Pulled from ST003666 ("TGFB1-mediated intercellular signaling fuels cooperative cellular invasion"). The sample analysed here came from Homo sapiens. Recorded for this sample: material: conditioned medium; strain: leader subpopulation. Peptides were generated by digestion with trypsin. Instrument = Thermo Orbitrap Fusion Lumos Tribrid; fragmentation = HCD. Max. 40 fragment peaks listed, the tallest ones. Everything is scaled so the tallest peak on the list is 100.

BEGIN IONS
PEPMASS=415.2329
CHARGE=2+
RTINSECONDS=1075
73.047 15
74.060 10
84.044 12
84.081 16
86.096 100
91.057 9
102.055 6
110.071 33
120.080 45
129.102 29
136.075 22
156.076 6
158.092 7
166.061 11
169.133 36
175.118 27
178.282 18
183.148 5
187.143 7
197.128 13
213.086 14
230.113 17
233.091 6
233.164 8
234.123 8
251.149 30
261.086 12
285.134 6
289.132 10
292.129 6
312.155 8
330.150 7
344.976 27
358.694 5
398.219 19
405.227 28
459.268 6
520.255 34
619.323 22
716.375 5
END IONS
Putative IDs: {"IPVDVMR": "confident, 99%"}
Molecular formula: C36H64N10O10S; Error: -1.8 ppm; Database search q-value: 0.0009; Termini: one end was not made by the enzyme
Fragment matches: 175.118 (y1) | 405.227 (y3) | 520.255 (y4) | 619.323 (y5) | 716.375 (y6) | 358.694 (y6^2) | 158.092 (y1-NH3) | 289.132 (y2-NH3) | 183.148 (a2) | 312.155 (PVD internal) | 86.096 (L/I immonium)